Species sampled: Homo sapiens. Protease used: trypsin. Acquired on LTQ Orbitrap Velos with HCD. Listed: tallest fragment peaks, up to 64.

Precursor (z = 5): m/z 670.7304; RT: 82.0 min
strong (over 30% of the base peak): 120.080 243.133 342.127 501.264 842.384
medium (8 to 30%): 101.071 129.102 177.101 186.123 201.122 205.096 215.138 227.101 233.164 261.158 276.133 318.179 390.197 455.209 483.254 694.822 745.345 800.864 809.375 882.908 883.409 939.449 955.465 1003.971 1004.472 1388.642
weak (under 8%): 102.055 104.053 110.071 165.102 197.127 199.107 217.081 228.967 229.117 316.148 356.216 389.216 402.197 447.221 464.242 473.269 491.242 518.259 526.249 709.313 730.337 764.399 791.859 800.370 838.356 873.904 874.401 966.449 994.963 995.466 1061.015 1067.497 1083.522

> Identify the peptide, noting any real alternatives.
  GKSEVPEDLAGFIELFQTPSHTKESMTNEK (99%)

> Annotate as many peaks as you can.
101.071 = immonium Q, 102.055 = immonium E, 104.053 = immonium M, 110.071 = immonium H, 120.080 = immonium F, 129.102 = y1-H2O, 177.101 = internal GF-CO, 186.123 = b2, 197.127 = internal VP, 199.107 = internal TP, 201.122 = internal EV-CO, 205.096 = internal GF, 215.138 = internal IE-CO, 217.081 = internal SE, 227.101 = internal PE, 229.117 = internal EV, 233.164 = internal FI-CO, 243.133 = internal IE, 261.158 = internal FI, 276.133 = internal FQ, 316.148 = internal SEV, 318.179 = internal GFI, 342.127 = internal PED, 356.216 = internal IEL, 389.216 = internal LFQ, 390.197 = y3, 402.197 = b4, 447.221 = internal GFIE, 455.209 = internal EVPE, 473.269 = a5, 483.254 = b5-H2O, 491.242 = y4, 501.264 = b5, 518.259 = internal ELFQ, 526.249 = internal PEDLA, 694.822 = y12^2+, 709.313 = y6, 745.345 = y13^2+, 800.370 = y14-H2O^2+, 800.864 = y14-NH3^2+, 809.375 = y14^2+, 838.356 = y7, 842.384 = b8, 873.904 = y15-H2O^2+, 874.401 = y15-NH3^2+, 882.908 = y15^2+, 883.409 = y15^2+ 13C, 939.449 = y16^2+, 955.465 = b9, 966.449 = y8, 994.963 = y17-H2O^2+, 995.466 = y17-NH3^2+, 1003.971 = y17^2+, 1004.472 = y17^2+ 13C, 1067.497 = y9, 1083.522 = b11, 1388.642 = y12

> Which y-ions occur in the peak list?
y3, y4, y6, y7, y8, y9, y12, y13, y14, y15, y16 and y17.

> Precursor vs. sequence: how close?
The calculated m/z is 670.7310, so the error is -0.8 ppm.

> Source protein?
Proliferation marker protein Ki-67 (MKI67, P46013), residues 1702 to 1731.

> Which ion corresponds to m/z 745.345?
m/z 745.345, ion y13^2+, the last 13 residues (TPSHTKESMTNEK), charge 2+.